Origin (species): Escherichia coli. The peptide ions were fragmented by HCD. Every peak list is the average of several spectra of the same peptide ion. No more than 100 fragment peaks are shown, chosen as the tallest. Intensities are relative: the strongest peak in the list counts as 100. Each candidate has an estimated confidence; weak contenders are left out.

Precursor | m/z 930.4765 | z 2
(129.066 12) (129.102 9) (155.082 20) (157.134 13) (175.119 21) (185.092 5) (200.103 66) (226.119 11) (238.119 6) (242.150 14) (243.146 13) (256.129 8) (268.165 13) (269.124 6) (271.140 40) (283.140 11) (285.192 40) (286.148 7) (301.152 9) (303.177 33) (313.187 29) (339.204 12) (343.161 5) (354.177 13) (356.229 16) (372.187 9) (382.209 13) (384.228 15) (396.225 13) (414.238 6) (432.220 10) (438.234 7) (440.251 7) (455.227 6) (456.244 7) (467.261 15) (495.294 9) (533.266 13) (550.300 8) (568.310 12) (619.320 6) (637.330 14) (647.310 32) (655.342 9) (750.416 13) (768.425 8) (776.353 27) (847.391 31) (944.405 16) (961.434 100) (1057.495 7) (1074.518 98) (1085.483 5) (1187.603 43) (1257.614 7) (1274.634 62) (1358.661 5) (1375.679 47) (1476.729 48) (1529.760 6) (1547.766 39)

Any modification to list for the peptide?
Nope.

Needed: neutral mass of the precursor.
That works out to 1858.938 Da: (m/z − 1.00728) × 2.

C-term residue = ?
R (arginine).

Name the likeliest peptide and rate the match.
AGAIATTSLINAENTEQR, 99%

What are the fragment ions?
961.434 is y(8) | 1074.518 is y(9) | 200.103 is b(3) | 1274.634 is y(11) | 1476.729 is y(13) | 1375.679 is y(12) | 1187.603 is y(10) | 285.192 is a(4) | 1547.766 is y(14) | 303.177 is y(2) | 647.310 is y(5) | 847.391 is y(7) | 313.187 is b(4) | 776.353 is y(6) | 175.119 is y(1) | 356.229 is a(5) | 944.405 is y(8)-NH3 | 467.261 is b(6)-H2O | 384.228 is b(5) | 242.150 is int(GAI) | 533.266 is y(4) | 568.310 is b(7)-H2O | 129.066 is b(2) | 432.220 is y(3) | 655.342 is b(8)-H2O | 768.425 is b(9)-H2O | 1257.614 is y(11)-NH3 | 1057.495 is y(9)-NH3 | 286.148 is y(2)-NH3 | 1529.760 is y(14)-H2O | 1358.661 is y(12)-NH3

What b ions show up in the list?
b2, b3, b4 and b5.

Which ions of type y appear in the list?
y1, y2, y3, y4, y5, y6, y7, y8, y9, y10, y11, y12, y13 and y14.